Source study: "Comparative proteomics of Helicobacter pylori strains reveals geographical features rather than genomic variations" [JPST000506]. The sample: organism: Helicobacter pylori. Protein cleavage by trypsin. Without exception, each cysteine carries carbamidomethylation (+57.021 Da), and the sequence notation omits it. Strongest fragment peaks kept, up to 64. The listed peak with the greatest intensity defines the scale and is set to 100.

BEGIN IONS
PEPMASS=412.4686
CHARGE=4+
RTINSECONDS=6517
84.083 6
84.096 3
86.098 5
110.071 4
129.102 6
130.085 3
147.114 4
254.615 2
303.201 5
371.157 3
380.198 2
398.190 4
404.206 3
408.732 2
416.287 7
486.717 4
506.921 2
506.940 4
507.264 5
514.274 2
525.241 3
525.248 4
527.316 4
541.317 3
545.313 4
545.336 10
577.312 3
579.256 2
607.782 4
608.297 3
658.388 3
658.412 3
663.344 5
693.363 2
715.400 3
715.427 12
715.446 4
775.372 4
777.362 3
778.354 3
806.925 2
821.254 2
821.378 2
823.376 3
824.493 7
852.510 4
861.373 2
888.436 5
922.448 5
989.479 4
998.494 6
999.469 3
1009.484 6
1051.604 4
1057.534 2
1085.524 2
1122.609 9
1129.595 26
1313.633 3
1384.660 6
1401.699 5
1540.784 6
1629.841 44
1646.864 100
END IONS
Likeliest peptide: KGSDHAAQHGIELGVK - 99%
Formula: C70H115N23O23; Monoisotopic mass: 1645.8536 Da; Precursor error: -5.0 ppm; Bonds covered: 11 of 15; Order not shown by the fragments: G2-H5, A7-Q8
Peak assignments:
86.098,immonium L/I
110.071,immonium H
129.102,y1-H2O
130.085,y1-NH3
147.114,y1
254.615,b5-NH3^2+
303.201,y3
371.157,b4-NH3
398.190,b8^2+
416.287,y4
486.717,b10-NH3^2+
506.921,y15^3+
525.241,b5
527.316,y5-H2O
545.336,y5
579.256,b6-NH3
607.782,b12-NH3^2+
658.412,y6
715.427,y7
777.362,b8-H2O
778.354,b8-NH3
852.510,y8
1051.604,y10
1085.524,b11-NH3
1122.609,y11
1384.660,b14-NH3
1401.699,b14
1646.864,precursor